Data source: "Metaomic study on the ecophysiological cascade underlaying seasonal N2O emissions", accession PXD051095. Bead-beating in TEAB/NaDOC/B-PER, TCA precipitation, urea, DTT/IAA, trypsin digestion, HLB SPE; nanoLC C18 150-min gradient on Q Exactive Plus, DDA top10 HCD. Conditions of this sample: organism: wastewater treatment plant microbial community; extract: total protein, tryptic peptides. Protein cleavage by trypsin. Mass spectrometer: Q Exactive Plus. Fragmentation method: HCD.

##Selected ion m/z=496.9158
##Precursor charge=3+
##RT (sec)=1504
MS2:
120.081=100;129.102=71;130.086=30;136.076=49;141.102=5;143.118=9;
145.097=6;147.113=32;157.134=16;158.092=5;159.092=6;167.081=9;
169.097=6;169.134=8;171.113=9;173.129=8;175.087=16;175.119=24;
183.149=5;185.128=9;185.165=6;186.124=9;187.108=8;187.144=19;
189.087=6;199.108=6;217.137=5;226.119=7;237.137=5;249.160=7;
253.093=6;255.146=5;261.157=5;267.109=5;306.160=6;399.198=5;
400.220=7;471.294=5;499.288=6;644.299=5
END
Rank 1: KGDVVFDTDEHVK
Conf.: 70%
Could also be: -
Peak annotations: 120.081 (immonium F), 129.102 (y1-H2O), 130.086 (y1-NH3), 147.113 (y1), 169.097 (b2-NH3), 186.124 (b2), 400.220 (b4), 471.294 (a5), 499.288 (b5)